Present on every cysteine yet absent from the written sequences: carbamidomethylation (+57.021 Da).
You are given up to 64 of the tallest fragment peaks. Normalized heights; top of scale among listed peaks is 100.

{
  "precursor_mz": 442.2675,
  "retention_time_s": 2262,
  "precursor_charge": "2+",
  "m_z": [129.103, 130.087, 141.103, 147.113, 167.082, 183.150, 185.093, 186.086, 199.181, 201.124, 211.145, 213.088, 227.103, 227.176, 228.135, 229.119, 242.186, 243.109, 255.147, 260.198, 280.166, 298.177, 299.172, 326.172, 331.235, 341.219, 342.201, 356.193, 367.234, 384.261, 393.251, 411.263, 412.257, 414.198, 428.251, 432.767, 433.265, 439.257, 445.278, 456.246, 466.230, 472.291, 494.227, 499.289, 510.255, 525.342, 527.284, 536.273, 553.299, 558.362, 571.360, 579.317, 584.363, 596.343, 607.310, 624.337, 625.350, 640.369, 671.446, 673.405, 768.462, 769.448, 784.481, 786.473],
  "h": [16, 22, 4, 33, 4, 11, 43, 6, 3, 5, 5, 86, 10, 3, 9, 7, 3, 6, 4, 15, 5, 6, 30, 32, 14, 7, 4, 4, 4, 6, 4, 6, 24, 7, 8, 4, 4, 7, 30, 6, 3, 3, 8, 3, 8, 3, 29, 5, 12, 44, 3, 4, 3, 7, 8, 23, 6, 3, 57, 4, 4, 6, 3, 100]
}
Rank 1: PDILNAIK (very strong)
Molecular formula: C40H70N10O12
Theoretical neutral mass: 882.5175 Da
Share of listed intensity explained: 81%
Backbone bonds with an ion: 7 of 7
Taxon: Homo sapiens
Annotation:
m/z 786.473: y7
m/z 213.088: b2
m/z 671.446: y6
m/z 558.362: y5
m/z 185.093: a2
m/z 147.113: y1
m/z 326.172: b3
m/z 299.172: int(LNA)
m/z 445.278: y4
m/z 412.257: int(ILNA)
m/z 624.337: b6
m/z 130.087: y1-NH3
m/z 129.103: y1-H2O
m/z 260.198: y2
m/z 331.235: y3
m/z 553.299: b5
m/z 228.135: int(LN)
m/z 607.310: b6-NH3
m/z 428.251: y4-NH3
m/z 341.219: int(ILN)
m/z 596.343: a6
m/z 439.257: b4
m/z 229.119: int(DI)
m/z 298.177: a3
m/z 456.246: int(DILN)
m/z 411.263: a4
m/z 186.086: int(NA)
m/z 769.448: y7-NH3
m/z 201.124: int(DI-CO)
m/z 536.273: b5-NH3
m/z 433.265: parent-H2O++
m/z 342.201: int(DIL)
m/z 768.462: y7-H2O
m/z 199.181: int(IL-CO)
m/z 227.176: int(IL)
m/z 242.186: y2-H2O

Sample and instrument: Biological source: Homo sapiens. The sample was digested using trypsin. The fragmentation method was HCD.